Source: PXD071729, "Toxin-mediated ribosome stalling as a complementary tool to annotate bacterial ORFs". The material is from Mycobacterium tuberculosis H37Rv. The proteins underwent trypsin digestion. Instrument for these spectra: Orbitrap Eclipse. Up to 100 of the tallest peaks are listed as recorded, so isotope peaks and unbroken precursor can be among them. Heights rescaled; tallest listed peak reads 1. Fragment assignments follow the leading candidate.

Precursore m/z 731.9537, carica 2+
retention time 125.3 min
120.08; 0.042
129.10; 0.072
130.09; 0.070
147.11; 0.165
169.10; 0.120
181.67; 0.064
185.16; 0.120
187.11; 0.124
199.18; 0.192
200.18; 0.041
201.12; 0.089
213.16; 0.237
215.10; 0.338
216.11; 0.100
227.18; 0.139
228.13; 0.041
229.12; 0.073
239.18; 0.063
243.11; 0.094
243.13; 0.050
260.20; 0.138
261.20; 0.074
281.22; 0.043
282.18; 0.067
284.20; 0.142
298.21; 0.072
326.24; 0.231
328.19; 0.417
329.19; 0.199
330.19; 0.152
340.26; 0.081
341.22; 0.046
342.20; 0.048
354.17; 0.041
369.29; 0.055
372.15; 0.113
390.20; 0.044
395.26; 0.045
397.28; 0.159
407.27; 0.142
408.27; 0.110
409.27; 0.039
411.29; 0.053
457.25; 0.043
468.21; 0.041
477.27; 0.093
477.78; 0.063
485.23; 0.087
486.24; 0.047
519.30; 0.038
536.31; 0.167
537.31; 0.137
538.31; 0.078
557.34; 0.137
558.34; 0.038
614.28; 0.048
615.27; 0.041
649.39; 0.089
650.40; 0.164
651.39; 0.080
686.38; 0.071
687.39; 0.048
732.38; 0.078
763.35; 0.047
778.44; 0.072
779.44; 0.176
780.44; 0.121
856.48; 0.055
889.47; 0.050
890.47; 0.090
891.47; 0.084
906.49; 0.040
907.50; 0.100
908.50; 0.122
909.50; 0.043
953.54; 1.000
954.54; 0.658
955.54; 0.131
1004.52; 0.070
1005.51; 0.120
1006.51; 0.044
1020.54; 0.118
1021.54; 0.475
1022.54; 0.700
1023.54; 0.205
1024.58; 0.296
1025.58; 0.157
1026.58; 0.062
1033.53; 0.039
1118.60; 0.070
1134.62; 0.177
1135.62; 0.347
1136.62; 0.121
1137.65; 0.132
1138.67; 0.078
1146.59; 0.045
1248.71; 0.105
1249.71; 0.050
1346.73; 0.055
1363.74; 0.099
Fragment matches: y5 (557.34); y6 (686.38); y8 (856.48); y9 (953.54); y9(2+) (477.27); y10 (1024.58); y11 (1137.65); b2 (213.16); b3 (326.24); a2 (185.16); internal LAP (282.18); internal LLA (298.21); internal LLL (340.26); internal LLAP (395.26); internal LLLA (411.29); y9(2+) iso1 (477.78); y5 iso1 (558.34); y6 iso1 (687.39); y9 iso1 (954.54); y9 iso2 (955.54); y10 iso1 (1025.58); y10 iso2 (1026.58); y11 iso1 (1138.67)
Peptide matches:
1. VLLLAPAVEPALTR (confidence 99%)
Chemical formula: C68H119N17O18
Precursor mass error: +0.6 ppm
Share of listed intensity explained: 31%
Source protein: Conserved protein (Rv0825c, O53836)
Position in protein: 110-123
Neutral mass: 1461.893 Da
Residues the ladder does not order: V1-L2, A7-V8, P10-R14
Looks chimeric with: VDLLNQEIEFLK, charge 2, m/z 730.90; its peaks: y1 (147.11); b2 (215.10); y2 (260.20); b3 (328.19); y3 (407.27); y4 (536.31); y5 (649.39); y6 (778.44); y7 (906.49); y8 (1020.54)